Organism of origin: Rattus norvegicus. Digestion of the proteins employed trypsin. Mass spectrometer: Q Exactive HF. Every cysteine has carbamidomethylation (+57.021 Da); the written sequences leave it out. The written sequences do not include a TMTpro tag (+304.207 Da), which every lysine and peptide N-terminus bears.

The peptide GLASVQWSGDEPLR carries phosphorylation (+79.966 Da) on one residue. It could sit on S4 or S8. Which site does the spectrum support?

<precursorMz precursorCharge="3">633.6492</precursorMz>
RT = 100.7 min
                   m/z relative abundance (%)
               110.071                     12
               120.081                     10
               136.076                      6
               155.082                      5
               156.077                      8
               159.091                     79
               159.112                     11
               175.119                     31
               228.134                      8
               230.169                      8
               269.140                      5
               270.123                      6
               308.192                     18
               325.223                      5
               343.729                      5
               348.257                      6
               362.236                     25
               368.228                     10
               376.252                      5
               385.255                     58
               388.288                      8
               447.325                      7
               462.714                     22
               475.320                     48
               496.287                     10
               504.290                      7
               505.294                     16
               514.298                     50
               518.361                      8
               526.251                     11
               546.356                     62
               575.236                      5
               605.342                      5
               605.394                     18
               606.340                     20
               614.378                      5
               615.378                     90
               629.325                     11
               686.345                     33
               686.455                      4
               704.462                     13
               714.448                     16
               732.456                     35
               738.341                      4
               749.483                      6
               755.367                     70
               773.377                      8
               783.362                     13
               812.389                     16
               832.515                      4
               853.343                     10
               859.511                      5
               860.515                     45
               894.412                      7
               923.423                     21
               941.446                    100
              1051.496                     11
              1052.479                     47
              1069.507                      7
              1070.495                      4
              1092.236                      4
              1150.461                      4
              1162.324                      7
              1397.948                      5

The modification sits at S8, so the peptide is GLASVQWS(+79.97)GDEPLR. A fit to b5 at 732.456, y7 at 853.343 and b6 at 860.515 is obtained with S8 and not with S4.

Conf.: high
What each peak is: imm W at 159.091, y1 at 175.119, int VQ at 228.134, b1 at 362.236, y3-NH3 at 368.228, y3 at 385.255, a2 at 447.325, b2 at 475.320, y4-H2O at 496.287, y4 at 514.298, a3 at 518.361, b3 at 546.356, y9-H2O²⁺ at 575.236, b4-H2O at 615.378, y5 at 629.325, y6 at 686.345, a5 at 704.462, b5-H2O at 714.448, b5 at 732.456, y7-H3PO4 at 755.367, a6 at 832.515, y7 at 853.343, b6 at 860.515, y8-H3PO4 at 941.446, y9-H3PO4 at 1069.507, y9-NH3 at 1150.461